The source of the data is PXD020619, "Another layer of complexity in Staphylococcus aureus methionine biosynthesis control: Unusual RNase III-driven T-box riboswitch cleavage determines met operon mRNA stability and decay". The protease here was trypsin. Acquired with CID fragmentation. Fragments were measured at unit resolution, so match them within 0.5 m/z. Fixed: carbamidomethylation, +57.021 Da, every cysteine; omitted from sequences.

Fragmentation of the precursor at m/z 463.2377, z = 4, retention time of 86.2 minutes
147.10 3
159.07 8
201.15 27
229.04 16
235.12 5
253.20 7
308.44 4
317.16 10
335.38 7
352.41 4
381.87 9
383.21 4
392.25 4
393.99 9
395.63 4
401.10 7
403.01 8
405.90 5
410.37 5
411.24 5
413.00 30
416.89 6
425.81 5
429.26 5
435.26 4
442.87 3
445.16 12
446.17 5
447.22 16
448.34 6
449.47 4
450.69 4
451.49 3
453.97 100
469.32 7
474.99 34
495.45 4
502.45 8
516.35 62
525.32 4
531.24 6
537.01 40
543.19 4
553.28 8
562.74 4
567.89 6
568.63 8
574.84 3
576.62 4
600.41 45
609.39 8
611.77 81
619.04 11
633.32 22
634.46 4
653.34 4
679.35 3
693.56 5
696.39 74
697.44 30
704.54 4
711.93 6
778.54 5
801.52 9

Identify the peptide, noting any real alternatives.
1. QLWWGHQIPAWYHK | very strong

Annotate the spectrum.
- 147.10: y1+
- 159.07: immonium W
- 317.16: y4++
- 393.99: y9+++
- 411.24: b3-NH3+
- 413.00: y10+++
- 447.22: y3+
- 448.34: y3+ iso1
- 474.99: y11+++
- 516.35: b8-H2O++
- 525.32: b8++
- 537.01: y12+++
- 568.63: b13+++
- 600.41: b10-H2O++
- 619.04: y10++
- 633.32: y4+
- 634.46: y4+ iso1
- 653.34: b5-H2O+
- 711.93: y11++
- 801.52: y6+

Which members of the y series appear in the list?
y1, y3, y4, y6, y9, y10, y11 and y12.